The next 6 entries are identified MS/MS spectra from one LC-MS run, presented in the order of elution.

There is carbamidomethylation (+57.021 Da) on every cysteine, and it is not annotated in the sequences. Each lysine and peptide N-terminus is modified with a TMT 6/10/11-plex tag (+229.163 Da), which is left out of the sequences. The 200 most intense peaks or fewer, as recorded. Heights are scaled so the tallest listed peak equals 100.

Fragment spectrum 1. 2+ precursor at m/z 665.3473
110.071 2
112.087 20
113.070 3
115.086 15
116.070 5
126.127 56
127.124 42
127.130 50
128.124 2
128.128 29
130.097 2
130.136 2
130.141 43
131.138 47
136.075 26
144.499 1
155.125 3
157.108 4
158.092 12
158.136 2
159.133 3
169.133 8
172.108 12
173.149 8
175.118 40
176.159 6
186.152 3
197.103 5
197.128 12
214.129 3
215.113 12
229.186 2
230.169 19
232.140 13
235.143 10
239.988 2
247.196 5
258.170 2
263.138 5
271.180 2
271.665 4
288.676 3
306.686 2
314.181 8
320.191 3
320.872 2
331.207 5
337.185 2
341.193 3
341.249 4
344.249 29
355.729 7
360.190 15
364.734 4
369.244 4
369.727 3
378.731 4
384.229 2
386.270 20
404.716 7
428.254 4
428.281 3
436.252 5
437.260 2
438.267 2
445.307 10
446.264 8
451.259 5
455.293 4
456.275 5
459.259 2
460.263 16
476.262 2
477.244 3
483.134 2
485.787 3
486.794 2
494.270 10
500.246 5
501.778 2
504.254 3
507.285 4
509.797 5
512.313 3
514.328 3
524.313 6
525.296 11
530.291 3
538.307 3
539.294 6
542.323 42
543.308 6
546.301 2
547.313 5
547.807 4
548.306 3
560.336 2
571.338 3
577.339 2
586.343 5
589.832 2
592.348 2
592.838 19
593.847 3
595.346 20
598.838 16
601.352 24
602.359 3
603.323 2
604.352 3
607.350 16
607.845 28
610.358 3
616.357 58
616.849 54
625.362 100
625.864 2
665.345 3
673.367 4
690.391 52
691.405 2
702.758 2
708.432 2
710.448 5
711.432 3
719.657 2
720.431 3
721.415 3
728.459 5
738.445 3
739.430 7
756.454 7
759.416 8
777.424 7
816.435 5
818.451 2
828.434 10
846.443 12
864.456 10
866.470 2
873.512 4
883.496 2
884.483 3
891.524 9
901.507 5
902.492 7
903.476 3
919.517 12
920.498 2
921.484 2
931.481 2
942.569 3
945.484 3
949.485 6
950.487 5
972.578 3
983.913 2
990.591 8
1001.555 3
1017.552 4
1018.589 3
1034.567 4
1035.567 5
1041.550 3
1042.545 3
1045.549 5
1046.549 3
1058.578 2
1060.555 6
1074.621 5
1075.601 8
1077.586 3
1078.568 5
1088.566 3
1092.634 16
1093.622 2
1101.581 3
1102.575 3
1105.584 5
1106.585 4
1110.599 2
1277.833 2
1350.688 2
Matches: {"RSS[+79.9663]PVYVGR": "good, 90%", "RS[+79.9663]SPVYVGR": "speculative, 5%"}
The site of the modification is ambiguous.
Labelled peaks (first sequence):
- 112.087: immonium R-NH3
- 126.127: tag reporter
- 127.124: tag reporter
- 127.130: tag reporter
- 128.124: tag reporter
- 128.128: tag reporter
- 130.136: tag reporter
- 130.141: tag reporter
- 131.138: tag reporter
- 136.075: immonium Y
- 157.108: y1-H2O
- 158.092: y1-NH3
- 175.118: y1
- 214.129: y2-H2O
- 215.113: y2-NH3
- 230.169: tag ion
- 232.140: y2
- 314.181: y3-NH3
- 320.191: b4-H3PO4 2+
- 331.207: y3
- 337.185: y6-NH3 2+
- 360.190: int(PVY)
- 369.727: b5-H3PO4 2+
- 386.270: b1
- 445.307: a2
- 451.259: b6-H3PO4 2+
- 455.293: b2-H2O
- 456.275: b2-NH3
- 459.259: int(PVYV)
- 476.262: y4-H2O
- 477.244: y4-NH3
- 494.270: y4
- 500.246: b6 2+
- 542.323: b3-H3PO4
- 616.357: precursor-H3PO4 2+
- 665.345: precursor 2+
- 673.367: y6-NH3
- 690.391: y6
- 738.445: b5-H3PO4
- 759.416: y7-H3PO4
- 846.443: y8-H3PO4
- 901.507: b6-H3PO4

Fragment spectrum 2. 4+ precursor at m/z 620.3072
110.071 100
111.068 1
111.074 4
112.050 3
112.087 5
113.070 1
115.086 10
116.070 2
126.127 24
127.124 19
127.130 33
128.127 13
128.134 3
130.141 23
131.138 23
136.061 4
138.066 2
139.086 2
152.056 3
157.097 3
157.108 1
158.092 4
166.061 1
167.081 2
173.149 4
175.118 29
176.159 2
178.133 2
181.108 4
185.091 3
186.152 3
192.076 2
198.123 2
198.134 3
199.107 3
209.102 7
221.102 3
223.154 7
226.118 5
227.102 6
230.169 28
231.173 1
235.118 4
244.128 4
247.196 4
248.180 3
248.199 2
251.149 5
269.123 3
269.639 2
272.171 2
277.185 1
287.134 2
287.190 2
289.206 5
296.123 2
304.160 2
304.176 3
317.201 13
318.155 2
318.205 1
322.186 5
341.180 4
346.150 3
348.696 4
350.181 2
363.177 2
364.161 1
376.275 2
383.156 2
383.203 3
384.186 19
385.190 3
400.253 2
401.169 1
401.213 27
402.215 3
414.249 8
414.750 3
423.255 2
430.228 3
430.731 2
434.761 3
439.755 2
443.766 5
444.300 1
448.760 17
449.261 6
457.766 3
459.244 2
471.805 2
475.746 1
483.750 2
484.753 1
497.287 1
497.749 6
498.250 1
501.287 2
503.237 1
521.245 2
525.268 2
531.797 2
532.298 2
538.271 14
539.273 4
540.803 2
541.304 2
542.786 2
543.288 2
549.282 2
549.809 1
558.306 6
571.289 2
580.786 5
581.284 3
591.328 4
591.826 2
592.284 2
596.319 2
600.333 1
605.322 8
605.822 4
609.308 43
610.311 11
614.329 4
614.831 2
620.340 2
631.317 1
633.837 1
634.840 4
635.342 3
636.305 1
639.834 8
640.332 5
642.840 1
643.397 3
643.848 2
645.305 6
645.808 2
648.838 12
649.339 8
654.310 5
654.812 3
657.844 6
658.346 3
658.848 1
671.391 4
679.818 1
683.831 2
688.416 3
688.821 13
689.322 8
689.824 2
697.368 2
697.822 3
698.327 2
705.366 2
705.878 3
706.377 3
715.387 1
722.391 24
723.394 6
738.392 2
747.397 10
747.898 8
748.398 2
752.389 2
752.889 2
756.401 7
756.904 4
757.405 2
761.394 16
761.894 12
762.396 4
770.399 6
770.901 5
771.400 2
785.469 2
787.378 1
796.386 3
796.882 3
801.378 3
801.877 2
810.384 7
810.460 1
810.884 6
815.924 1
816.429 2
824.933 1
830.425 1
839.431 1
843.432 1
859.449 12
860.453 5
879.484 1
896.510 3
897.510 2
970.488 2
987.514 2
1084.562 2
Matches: {"SPSGLRS[+79.9663]PSESPQHIAHPER": "firm, 98%"}
Labelled peaks:
- 110.071: immonium H
- 111.074: immonium H iso1
- 112.087: immonium R-NH3
- 126.127: tag reporter
- 127.124: tag reporter
- 127.130: tag reporter
- 128.127: tag reporter
- 128.134: tag reporter
- 130.141: tag reporter
- 131.138: tag reporter
- 157.097: int(PS-CO)
- 157.108: y1-H2O
- 158.092: y1-NH3
- 167.081: int(PS-H2O)
- 175.118: y1
- 181.108: int(AH-CO)
- 185.091: int(PS)
- 198.123: int(PQ-CO)
- 199.107: int(PE-CO)
- 209.102: int(AH)
- 223.154: int(HI-CO)
- 226.118: int(PQ)
- 227.102: int(PE)
- 230.169: tag ion
- 231.173: tag ion iso1
- 235.118: int(HP)
- 251.149: int(HI)
- 269.639: y4 2+
- 287.134: y2-NH3
- 289.206: a1
- 304.160: y2
- 317.201: b1
- 318.205: b1 iso1
- 322.186: int(HIA)
- 346.150: int(HPE-H2O)
- 363.177: int(PQH)
- 364.161: int(HPE)
- 383.203: y3-H2O
- 384.186: y3-NH3
- 385.190: y3-NH3 iso1
- 401.213: y3
- 402.215: y3 iso1
- 414.249: b2
- 430.228: y7 2+
- 430.731: y7 2+ iso1
- 448.760: b7-H3PO4 2+
- 449.261: b7-H3PO4 2+ iso1
- 459.244: int(HIAH)
- 497.287: b8-H3PO4 2+
- 497.749: b7 2+
- 498.250: b7 2+ iso1
- 501.287: b3
- 521.245: y4-NH3
- 538.271: y4
- 539.273: y4 iso1
- 540.803: b9-H3PO4 2+
- 541.304: b9-H3PO4 2+ iso1
- 542.786: y9 2+
- 543.288: y9 2+ iso1
- 558.306: b4
- 580.786: b9-H2O 2+
- 581.284: b9-H2O 2+ iso1
- 592.284: y5-NH3
- 605.322: b10-H3PO4 2+
- 605.822: b10-H3PO4 2+ iso1
- 609.308: y5
- 610.311: y5 iso1
- 643.397: a5
- 645.305: b10-H2O 2+
- 645.808: b10-H2O 2+ iso1
- 648.838: b11-H3PO4 2+
- 649.339: b11-H3PO4 2+ iso1
- 654.310: b10 2+
- 654.812: b10 2+ iso1
- 671.391: b5
- 688.821: b11-H2O 2+
- 689.322: b11-H2O 2+ iso1
- 689.824: b11-H2O 2+ iso2
- 697.368: b12-H3PO4 2+
- 697.822: b11 2+
- 698.327: b11 2+ iso1
- 705.366: y6-NH3
- 722.391: y6
- 723.394: y6 iso1
- 761.394: b13-H3PO4 2+
- 761.894: b13-H3PO4 2+ iso1
- 762.396: b13-H3PO4 2+ iso2
- 801.378: b13-H2O 2+
- 801.877: b13-H2O 2+ iso1
- 810.384: b13 2+
- 810.460: b6-NH3
- 810.884: b13 2+ iso1
- 859.449: y7
- 860.453: y7 iso1
- 896.510: b7-H3PO4
- 897.510: b7-H3PO4 iso1
- 970.488: y8-NH3
- 987.514: y8
- 1084.562: y9

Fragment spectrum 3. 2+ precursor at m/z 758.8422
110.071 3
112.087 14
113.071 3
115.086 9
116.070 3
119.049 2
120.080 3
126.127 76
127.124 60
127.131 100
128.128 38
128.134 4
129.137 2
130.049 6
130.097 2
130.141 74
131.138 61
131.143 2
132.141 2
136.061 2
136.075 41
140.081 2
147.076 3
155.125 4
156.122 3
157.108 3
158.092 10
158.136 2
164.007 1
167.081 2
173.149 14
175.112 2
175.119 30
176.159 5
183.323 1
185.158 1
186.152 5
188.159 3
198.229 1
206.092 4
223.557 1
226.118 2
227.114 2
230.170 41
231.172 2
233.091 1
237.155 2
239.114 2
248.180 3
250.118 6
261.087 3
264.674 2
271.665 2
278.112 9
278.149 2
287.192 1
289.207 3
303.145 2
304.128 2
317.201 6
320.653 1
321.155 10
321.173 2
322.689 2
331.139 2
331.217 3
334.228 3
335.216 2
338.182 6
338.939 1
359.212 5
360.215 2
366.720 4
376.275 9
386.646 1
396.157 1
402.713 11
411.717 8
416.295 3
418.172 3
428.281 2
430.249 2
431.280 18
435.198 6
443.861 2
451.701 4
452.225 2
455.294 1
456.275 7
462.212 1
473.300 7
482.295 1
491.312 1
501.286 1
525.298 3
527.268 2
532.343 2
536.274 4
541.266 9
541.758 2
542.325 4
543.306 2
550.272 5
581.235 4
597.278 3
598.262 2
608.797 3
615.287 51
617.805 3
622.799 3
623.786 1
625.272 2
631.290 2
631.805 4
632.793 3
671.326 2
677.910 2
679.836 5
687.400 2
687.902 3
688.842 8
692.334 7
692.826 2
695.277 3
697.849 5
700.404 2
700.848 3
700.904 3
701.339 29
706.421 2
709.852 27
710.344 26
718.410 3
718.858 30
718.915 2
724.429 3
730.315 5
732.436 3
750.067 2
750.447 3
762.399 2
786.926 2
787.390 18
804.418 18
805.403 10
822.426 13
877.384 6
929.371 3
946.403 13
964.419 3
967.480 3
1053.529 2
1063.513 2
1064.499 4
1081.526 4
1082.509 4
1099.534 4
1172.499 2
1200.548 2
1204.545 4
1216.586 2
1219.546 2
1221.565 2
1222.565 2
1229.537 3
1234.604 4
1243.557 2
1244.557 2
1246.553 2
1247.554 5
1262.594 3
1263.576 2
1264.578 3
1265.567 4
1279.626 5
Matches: {"SRS[+79.9663]FDYNYR": "firm, 99%"}
Labelled peaks:
- 112.087: immonium R-NH3
- 120.080: immonium F
- 126.127: tag reporter
- 127.124: tag reporter
- 127.131: tag reporter
- 128.128: tag reporter
- 128.134: tag reporter
- 129.137: tag reporter
- 130.141: tag reporter
- 131.138: tag reporter
- 131.143: tag reporter
- 132.141: tag reporter iso1
- 136.075: immonium Y
- 157.108: y1-H2O
- 158.092: y1-NH3
- 175.119: y1
- 230.170: tag ion
- 231.172: tag ion iso1
- 289.207: a1
- 317.201: b1
- 321.155: y2-NH3
- 338.182: y2
- 402.713: b5-H3PO4 2+
- 435.198: y3-NH3
- 451.701: b5 2+
- 452.225: y3
- 455.294: b2-H2O
- 456.275: b2-NH3
- 473.300: b2
- 541.266: b7-H3PO4 2+
- 542.325: b3-H3PO4
- 597.278: y4-H2O
- 598.262: y4-NH3
- 615.287: y4
- 622.799: b8-H3PO4 2+
- 709.852: precursor-H3PO4 2+
- 730.315: y5
- 804.418: b5-H3PO4
- 877.384: y6
- 946.403: y7-H3PO4
- 967.480: b6-H3PO4
- 1081.526: b7-H3PO4

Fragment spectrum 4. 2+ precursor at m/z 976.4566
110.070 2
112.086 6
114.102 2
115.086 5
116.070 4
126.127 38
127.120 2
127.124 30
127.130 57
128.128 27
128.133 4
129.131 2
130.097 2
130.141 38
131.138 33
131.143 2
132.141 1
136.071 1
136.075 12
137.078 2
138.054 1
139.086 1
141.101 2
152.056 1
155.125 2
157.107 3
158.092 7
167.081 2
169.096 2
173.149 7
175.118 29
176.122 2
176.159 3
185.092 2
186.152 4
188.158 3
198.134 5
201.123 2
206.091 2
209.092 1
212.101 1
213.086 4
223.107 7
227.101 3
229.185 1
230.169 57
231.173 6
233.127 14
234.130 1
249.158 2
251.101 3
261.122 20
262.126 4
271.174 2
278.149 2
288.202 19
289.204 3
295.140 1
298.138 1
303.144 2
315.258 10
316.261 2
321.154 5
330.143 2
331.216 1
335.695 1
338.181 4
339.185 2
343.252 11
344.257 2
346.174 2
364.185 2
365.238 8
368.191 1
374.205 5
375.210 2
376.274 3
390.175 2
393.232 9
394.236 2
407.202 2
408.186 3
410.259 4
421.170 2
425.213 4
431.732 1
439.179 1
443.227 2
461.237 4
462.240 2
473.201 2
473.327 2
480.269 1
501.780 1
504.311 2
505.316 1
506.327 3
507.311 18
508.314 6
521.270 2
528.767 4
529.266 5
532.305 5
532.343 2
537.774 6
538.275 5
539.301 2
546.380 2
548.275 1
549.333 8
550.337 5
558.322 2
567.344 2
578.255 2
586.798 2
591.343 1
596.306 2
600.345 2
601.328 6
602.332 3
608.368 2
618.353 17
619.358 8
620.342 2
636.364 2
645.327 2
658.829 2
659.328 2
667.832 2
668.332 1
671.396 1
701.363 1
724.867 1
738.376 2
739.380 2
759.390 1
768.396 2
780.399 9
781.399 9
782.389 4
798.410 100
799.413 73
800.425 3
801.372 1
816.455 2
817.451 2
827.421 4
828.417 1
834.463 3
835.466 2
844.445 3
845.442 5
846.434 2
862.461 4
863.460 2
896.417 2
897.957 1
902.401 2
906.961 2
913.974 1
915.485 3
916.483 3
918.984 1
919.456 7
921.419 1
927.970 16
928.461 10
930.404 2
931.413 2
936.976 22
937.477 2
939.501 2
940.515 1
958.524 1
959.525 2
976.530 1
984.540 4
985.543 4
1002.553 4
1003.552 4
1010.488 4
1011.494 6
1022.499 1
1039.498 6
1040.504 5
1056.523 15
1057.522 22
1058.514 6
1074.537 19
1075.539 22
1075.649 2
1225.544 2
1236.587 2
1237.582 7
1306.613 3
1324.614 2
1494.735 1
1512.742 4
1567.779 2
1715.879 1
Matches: {"YRS[+79.9663]PEPDPYLSYR": "good, 90%"}
Labelled peaks:
- 112.086: immonium R-NH3
- 126.127: tag reporter
- 127.120: tag reporter
- 127.124: tag reporter
- 127.130: tag reporter
- 128.128: tag reporter
- 128.133: tag reporter
- 129.131: tag reporter
- 130.141: tag reporter
- 131.138: tag reporter
- 131.143: tag reporter
- 132.141: tag reporter iso1
- 136.075: immonium Y
- 137.078: immonium Y iso1
- 157.107: y1-H2O
- 158.092: y1-NH3
- 175.118: y1
- 176.122: y1 iso1
- 230.169: tag ion
- 231.173: tag ion iso1
- 321.154: y2-NH3
- 338.181: y2
- 339.185: y2 iso1
- 346.174: int(YLS-H2O)
- 364.185: int(YLS)
- 365.238: a1
- 374.205: int(PYL)
- 375.210: int(PYL) iso1
- 393.232: b1
- 394.236: b1 iso1
- 407.202: y3-H2O
- 408.186: y3-NH3
- 425.213: y3
- 439.179: int(PEPD)
- 461.237: int(PYLS)
- 462.240: int(PYLS) iso1
- 473.201: int(PDPY)
- 521.270: y4-NH3
- 528.767: b7-H3PO4 2+
- 529.266: b7-H3PO4 2+ iso1
- 532.305: b2-NH3
- 549.333: b2
- 550.337: b2 iso1
- 618.353: b3-H3PO4
- 619.358: b3-H3PO4 iso1
- 658.829: b9-H3PO4 2+
- 659.328: b9-H3PO4 2+ iso1
- 701.363: y5
- 780.399: y6-H2O
- 781.399: y6-H2O iso1
- 798.410: y6
- 799.413: y6 iso1
- 844.445: b5-H3PO4
- 896.417: y7-NH3
- 1010.488: y8
- 1056.523: b7-H3PO4
- 1236.587: y10

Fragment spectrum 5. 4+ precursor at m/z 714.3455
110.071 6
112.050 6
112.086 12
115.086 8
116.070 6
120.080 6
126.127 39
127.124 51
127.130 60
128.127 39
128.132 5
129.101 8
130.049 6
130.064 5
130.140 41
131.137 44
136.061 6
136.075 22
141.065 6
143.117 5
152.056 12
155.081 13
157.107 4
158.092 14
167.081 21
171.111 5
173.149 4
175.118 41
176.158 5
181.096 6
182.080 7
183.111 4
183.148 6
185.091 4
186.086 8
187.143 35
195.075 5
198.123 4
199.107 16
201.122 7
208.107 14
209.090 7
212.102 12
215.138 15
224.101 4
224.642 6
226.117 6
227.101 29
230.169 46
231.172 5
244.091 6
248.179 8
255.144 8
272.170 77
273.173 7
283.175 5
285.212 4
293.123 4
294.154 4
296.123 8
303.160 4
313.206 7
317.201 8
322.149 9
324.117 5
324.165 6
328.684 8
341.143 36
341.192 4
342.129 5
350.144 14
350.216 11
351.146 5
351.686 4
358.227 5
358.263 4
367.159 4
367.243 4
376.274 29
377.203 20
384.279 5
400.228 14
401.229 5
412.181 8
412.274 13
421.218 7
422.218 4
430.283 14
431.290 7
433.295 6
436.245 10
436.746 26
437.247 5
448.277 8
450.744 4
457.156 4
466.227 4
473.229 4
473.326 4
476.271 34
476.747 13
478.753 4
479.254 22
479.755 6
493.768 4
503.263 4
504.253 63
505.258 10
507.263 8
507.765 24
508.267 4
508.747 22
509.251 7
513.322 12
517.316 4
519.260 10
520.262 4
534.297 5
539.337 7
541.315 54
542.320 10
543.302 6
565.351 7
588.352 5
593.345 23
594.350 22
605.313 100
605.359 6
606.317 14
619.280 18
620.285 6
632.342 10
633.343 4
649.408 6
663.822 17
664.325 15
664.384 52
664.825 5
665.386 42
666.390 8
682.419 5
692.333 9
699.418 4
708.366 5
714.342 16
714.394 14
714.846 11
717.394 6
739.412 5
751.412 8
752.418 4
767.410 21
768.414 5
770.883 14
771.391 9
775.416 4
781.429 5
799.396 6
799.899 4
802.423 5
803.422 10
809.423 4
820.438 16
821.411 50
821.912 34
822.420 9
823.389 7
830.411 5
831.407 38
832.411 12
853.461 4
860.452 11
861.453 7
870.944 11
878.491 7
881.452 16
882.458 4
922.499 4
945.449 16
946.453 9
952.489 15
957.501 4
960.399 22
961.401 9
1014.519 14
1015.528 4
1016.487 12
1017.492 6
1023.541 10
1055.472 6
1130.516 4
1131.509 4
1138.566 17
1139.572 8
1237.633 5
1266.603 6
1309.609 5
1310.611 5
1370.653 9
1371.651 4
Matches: {"M[+15.9949]VEPENAVTITPLRPEDDYS[+79.9663]PR": "firm, 99%"}
Labelled peaks:
- 112.086: immonium R-NH3
- 126.127: tag reporter
- 127.124: tag reporter
- 127.130: tag reporter
- 128.127: tag reporter
- 128.132: tag reporter
- 130.140: tag reporter
- 131.137: tag reporter
- 136.075: immonium Y
- 157.107: y1-H2O
- 158.092: y1-NH3
- 175.118: y1
- 230.169: tag ion
- 231.172: tag ion iso1
- 255.144: y2-NH3
- 272.170: y2
- 273.173: y2 iso1
- 324.117: int(PED-H2O)
- 341.143: int(PEN)
- 341.192: y3-H3PO4
- 342.129: int(PED)
- 367.243: int(PLR)
- 377.203: b1
- 412.181: int(PENA)
- 412.274: b2-CH4SO
- 448.277: a2
- 457.156: int(PEDD)
- 476.271: b2
- 504.253: y4-H3PO4
- 505.258: y4-H3PO4 iso1
- 541.315: b3-CH4SO
- 542.320: b3-CH4SO iso1
- 605.313: b3
- 606.317: b3 iso1
- 619.280: y5-H3PO4
- 620.285: y5-H3PO4 iso1
- 663.822: y11-H3PO4 2+
- 664.325: y11-H3PO4 2+ iso1
- 664.825: y11-H3PO4 2+ iso2
- 708.366: int(PLRPED)
- 714.342: precursor 4+
- 767.410: b5-CH4SO
- 768.414: b5-CH4SO iso1
- 770.883: y13-H3PO4 2+
- 771.391: y13-H3PO4 2+ iso1
- 821.411: y14-H3PO4 2+
- 821.912: y14-H3PO4 2+ iso1
- 822.420: y14-H3PO4 2+ iso2
- 831.407: b5
- 832.411: b5 iso1
- 870.944: y15-H3PO4 2+
- 881.452: b6-CH4SO
- 882.458: b6-CH4SO iso1
- 945.449: b6
- 946.453: b6 iso1
- 952.489: b7-CH4SO
- 960.399: y8-H3PO4
- 961.401: y8-H3PO4 iso1
- 1016.487: b7
- 1017.492: b7 iso1

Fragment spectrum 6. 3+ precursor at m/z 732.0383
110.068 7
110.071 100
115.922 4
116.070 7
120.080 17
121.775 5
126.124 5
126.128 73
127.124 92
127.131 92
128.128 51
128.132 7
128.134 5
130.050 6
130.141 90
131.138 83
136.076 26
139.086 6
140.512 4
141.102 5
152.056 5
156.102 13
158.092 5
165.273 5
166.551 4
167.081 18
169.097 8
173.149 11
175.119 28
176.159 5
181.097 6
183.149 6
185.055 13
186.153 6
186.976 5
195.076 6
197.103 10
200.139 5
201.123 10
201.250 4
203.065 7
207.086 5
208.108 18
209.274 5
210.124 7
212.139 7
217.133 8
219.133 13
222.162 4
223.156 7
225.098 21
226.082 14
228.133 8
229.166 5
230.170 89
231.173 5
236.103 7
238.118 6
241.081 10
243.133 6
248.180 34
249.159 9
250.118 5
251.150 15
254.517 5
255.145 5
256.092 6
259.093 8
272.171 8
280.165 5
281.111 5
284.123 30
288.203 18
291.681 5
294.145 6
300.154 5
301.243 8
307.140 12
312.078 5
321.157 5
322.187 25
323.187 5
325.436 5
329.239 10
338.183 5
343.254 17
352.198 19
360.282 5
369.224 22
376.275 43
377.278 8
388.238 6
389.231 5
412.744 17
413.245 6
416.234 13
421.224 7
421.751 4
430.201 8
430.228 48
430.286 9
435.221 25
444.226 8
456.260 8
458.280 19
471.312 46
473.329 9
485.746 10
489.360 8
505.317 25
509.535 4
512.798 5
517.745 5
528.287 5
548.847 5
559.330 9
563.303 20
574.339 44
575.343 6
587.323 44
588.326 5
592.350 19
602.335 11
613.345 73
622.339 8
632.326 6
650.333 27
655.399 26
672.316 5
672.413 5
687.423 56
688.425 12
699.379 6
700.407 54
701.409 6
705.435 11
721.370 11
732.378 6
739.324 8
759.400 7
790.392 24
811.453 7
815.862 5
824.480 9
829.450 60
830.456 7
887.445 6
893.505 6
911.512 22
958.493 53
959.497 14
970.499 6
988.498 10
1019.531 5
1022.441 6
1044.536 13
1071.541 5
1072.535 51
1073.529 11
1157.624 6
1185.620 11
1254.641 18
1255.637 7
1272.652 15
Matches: {"VEELEENISHLS[+79.9663]EK": "firm, 98%"}
Labelled peaks:
- 110.071: immonium H
- 126.124: tag reporter
- 126.128: tag reporter
- 127.124: tag reporter
- 127.131: tag reporter
- 128.128: tag reporter
- 128.132: tag reporter
- 128.134: tag reporter
- 130.141: tag reporter
- 131.138: tag reporter
- 230.170: tag ion
- 231.173: tag ion iso1
- 301.243: a1
- 329.239: b1
- 338.183: int(ISH)
- 376.275: y1
- 377.278: y1 iso1
- 412.744: y5-H3PO4 2+
- 413.245: y5-H3PO4 2+ iso1
- 430.286: a2
- 456.260: y6-H3PO4 2+
- 458.280: b2
- 505.317: y2
- 512.798: y7-H3PO4 2+
- 559.330: a3
- 574.339: y3-H3PO4
- 575.343: y3-H3PO4 iso1
- 587.323: b3
- 588.326: b3 iso1
- 672.316: y3
- 672.413: a4
- 687.423: y4-H3PO4
- 688.425: y4-H3PO4 iso1
- 699.379: precursor-H3PO4 3+
- 700.407: b4
- 701.409: b4 iso1
- 824.480: y5-H3PO4
- 829.450: b5
- 830.456: b5 iso1
- 911.512: y6-H3PO4
- 958.493: b6
- 959.497: b6 iso1
- 1044.536: a7
- 1072.535: b7
- 1157.624: a8
- 1185.620: b8
- 1254.641: b9-H2O
- 1255.637: b9-H2O iso1
- 1272.652: b9

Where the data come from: The sample was prepared from Homo sapiens. Digest: trypsin. Analysis was carried out on Q Exactive.